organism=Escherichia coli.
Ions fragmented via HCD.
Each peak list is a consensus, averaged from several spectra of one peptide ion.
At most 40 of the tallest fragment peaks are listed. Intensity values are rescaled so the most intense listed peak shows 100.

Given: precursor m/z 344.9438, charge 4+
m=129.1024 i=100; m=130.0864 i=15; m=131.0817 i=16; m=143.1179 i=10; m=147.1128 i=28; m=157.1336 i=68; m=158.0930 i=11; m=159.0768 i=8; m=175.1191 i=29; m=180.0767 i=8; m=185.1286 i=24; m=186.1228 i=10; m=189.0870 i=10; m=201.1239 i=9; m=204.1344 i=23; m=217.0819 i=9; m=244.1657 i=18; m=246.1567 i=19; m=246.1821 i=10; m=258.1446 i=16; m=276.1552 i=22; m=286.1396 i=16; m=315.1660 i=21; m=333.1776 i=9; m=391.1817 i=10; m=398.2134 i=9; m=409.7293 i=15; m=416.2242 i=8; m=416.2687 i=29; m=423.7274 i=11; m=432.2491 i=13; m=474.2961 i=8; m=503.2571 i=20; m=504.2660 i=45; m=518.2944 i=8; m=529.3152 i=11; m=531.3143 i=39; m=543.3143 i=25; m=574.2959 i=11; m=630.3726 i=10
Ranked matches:
- SEKHPGPLVVEGK, almost certain, 99%
PTMs: none | Chemical formula: C61H101N17O19 | Matched intensity: 39% | Bond coverage: 6 of 12 | Protein match: Sulfite reductase [NADPH] hemoprotein beta-component (cysI, P17846) | Location: 2-14 | Species: Escherichia coli | Order not shown by the fragments: S1-E2, K3-L8
Peak assignments: 147.1128 -> y1 | 204.1344 -> y2 | 333.1776 -> y3 | 432.2491 -> y4 | 531.3143 -> y5 | 217.0819 -> b2 | 423.7274 -> b8++ | 129.1024 -> y1-H2O | 130.0864 -> y1-NH3 | 186.1228 -> y2-H2O | 315.1660 -> y3-H2O | 189.0870 -> a2 | 286.1396 -> internal VEG